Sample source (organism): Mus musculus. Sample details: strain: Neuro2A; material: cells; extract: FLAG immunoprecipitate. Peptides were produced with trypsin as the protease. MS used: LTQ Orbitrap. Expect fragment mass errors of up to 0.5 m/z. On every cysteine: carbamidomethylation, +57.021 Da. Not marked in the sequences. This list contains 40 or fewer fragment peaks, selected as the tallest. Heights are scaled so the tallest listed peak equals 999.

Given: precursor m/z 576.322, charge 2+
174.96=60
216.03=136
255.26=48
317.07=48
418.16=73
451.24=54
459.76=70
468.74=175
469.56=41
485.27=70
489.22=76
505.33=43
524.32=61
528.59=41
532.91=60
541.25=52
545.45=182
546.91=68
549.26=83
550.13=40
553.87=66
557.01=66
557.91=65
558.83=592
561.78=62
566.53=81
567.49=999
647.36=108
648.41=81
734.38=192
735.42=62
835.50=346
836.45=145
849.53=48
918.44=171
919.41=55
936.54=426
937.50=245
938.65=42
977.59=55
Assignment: SKTTSASSVKR (high)
Modified residues: none
Chemical formula: C46H86N16O18
Calculated monoisotopic mass: 1150.6306 Da
Share of listed intensity explained: 64%
Bonds covered: 8 of 10
Species: Mus musculus
Order not shown by the fragments: A6-S7, S8-V9
Peak identities:
174.96	y1+ +R
489.22	y4+ +SVK
647.36	y6+ +AS
734.38	y7+ +S
835.50	y8+ +T
936.54	y9+ +T
468.74	y9++
532.91	y10++ +K
216.03	b2+ +SK
317.07	b3+ +T
418.16	b4+ +T
505.33	b5+ +S
849.53	b9+
977.59	b10+ +K
918.44	y9-H2O+
567.49	prec-H2O++
735.42	y7+ isotope
836.45	y8+ isotope
937.50	y9+ isotope